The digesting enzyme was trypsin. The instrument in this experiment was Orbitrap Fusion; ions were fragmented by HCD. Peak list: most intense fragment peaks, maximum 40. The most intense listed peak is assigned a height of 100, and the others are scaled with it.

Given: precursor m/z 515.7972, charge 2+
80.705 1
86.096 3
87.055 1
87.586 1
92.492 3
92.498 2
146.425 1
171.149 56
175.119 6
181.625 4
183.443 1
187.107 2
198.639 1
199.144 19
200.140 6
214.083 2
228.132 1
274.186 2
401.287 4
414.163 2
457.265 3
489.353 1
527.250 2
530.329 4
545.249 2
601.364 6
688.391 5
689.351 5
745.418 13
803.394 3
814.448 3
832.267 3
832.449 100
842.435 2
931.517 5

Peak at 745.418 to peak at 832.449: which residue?
The separation is 87.031, consistent with serine (S) at residue mass 87.032.

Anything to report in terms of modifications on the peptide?
None to report.

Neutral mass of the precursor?
The calculation (m/z − 1.00728) × 2 returns 1029.580 Da.

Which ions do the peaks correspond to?
imm(L/I) = 86.096 | a2 = 171.149 | y1 = 175.119 | internal VS = 187.107 | b2 = 199.144 | y3 = 401.287 | y4 = 530.329 | y5 = 601.364 | y6 = 688.391 | y7 = 745.418 | y8-H2O = 814.448 | y8 = 832.449 | y9 = 931.517

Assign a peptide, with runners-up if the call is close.
VVSGSAEIIR
Match probability: 0.99

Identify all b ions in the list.
b2.

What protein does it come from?
Protein SEEDLING PLASTID DEVELOPMENT 1 (SPD1, F4J3R7), residues 198 to 207 (not unique: other genes encoding it, 2).